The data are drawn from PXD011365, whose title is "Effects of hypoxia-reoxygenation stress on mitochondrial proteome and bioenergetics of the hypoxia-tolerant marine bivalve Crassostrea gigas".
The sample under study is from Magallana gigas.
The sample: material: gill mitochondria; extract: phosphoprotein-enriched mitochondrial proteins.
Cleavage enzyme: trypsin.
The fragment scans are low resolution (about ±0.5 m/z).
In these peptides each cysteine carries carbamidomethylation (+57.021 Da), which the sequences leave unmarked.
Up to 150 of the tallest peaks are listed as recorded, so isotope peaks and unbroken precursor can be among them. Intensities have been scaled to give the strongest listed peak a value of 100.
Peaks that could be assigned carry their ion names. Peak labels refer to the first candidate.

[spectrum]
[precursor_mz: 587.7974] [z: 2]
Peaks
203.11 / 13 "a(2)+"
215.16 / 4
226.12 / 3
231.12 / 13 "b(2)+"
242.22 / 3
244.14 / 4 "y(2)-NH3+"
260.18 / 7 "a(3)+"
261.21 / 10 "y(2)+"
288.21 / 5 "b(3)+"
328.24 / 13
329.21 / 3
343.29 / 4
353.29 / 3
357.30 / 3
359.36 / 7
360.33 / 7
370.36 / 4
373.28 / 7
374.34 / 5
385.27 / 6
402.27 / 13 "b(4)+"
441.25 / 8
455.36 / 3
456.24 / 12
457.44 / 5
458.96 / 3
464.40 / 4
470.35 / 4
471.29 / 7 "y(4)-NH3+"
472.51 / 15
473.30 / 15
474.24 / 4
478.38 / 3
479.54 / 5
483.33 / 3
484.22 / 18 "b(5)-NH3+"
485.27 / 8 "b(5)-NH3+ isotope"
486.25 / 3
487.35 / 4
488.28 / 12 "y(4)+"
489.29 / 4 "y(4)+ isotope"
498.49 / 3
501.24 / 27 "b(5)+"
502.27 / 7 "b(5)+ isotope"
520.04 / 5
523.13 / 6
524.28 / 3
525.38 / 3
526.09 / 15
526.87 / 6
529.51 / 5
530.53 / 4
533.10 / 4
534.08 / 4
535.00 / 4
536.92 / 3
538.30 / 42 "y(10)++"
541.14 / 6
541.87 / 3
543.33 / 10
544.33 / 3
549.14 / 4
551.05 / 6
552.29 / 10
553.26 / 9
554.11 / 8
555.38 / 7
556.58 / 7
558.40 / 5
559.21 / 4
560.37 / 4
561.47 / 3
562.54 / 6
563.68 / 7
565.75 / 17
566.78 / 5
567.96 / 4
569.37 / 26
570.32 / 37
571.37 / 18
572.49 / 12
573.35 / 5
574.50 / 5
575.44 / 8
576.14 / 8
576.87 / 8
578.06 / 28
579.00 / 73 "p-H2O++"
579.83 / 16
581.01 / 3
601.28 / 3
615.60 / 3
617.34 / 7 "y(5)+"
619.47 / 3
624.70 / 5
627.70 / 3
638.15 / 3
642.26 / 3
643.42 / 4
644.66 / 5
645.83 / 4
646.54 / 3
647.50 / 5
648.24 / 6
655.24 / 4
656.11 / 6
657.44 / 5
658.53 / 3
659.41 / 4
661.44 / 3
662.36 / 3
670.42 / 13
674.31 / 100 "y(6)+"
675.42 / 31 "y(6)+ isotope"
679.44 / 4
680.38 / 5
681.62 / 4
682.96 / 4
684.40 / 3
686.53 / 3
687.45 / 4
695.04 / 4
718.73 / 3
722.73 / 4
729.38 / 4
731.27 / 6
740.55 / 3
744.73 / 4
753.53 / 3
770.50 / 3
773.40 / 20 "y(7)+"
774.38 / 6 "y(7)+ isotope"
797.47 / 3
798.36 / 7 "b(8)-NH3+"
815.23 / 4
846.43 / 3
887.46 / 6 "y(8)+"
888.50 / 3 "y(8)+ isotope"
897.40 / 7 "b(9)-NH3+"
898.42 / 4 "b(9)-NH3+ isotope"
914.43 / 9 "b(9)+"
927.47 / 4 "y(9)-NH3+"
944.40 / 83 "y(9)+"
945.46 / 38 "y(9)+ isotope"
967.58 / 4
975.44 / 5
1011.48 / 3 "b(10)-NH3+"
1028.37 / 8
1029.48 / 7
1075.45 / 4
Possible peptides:
- VMGNVGEQVNK	99%
Theoretical neutral mass: 1173.5812 Da
Error: -0.8 ppm
Intensity explained: 45%
Bond coverage: 8 of 10
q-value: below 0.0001
Measured neutral mass: 1173.580 Da
Residues whose order the peaks leave open: Q8-V9, N10-K11